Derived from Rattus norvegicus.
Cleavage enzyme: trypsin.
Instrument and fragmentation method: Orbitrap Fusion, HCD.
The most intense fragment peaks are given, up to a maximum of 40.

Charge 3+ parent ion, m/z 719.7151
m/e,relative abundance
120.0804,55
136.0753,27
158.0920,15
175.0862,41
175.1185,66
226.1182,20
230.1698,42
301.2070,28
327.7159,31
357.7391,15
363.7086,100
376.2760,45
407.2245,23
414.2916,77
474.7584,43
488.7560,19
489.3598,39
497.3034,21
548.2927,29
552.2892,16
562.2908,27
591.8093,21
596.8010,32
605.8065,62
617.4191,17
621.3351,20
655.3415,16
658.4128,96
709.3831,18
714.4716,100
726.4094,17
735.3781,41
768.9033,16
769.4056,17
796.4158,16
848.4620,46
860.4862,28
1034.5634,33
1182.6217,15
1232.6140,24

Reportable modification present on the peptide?
Yes. Modification(s): a TMT 6/10/11-plex tag on the N-terminus.

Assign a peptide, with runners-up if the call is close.
(tmt)-RQPDSYFSVLNAFLDR
Confidence: 0.99

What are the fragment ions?
120.0804 (immonium F), 136.0753 (immonium Y), 158.0920 (y1-NH3), 175.1185 (y1), 226.1182 (int. QP), 230.1698 (cleaved tag), 363.7086 (b4++), 407.2245 (b5++), 488.7560 (b6++), 497.3034 (b2-NH3), 562.2908 (b7++), 596.8010 (b8-H2O++), 605.8065 (b8++), 621.3351 (y5), 655.3415 (b9++), 709.3831 (b4-NH3), 726.4094 (b4), 735.3781 (y6), 768.9033 (b11++), 769.4056 (b11++ 13C), 796.4158 (b5-NH3), 848.4620 (y7), 1034.5634 (y9)

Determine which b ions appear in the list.
b4, b5, b6, b7, b8, b9 and b11.